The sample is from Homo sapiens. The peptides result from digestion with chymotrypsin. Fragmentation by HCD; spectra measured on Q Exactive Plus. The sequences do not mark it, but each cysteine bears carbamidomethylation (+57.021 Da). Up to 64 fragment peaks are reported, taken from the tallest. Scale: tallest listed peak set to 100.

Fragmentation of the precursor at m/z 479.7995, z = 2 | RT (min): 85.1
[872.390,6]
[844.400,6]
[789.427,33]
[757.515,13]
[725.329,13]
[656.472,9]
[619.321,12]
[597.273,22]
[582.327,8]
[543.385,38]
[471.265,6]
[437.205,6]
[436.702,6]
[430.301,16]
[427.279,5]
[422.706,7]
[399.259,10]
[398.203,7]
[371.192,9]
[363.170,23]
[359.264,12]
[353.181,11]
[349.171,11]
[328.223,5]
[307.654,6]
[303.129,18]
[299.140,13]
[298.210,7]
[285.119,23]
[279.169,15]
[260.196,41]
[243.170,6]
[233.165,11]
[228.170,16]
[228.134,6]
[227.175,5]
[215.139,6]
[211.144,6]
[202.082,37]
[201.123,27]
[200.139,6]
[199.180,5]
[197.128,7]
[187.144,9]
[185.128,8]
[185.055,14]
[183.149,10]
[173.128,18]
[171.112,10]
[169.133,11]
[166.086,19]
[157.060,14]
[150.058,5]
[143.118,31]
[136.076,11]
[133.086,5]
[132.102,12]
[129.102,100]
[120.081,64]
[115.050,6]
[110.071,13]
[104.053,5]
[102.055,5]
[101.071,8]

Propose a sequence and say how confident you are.
SNTILAVKL - confident

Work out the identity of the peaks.
132.10 y1, 260.20 y2, 359.26 y3, 430.30 y4, 543.39 y5, 656.47 y6, 757.52 y7, 202.08 b2, 303.13 b3, 243.17 y2-NH3, 427.28 y8-H2O²⁺, 185.06 b2-NH3, 285.12 b3-H2O, 398.20 b4-H2O, 582.33 b6-H2O, 298.21 ILA internal, 328.22 TIL internal, 399.26 TILA internal

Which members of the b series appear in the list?
b2 and b3.

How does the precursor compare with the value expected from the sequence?
Computed m/z 479.8002, giving -1.5 ppm error.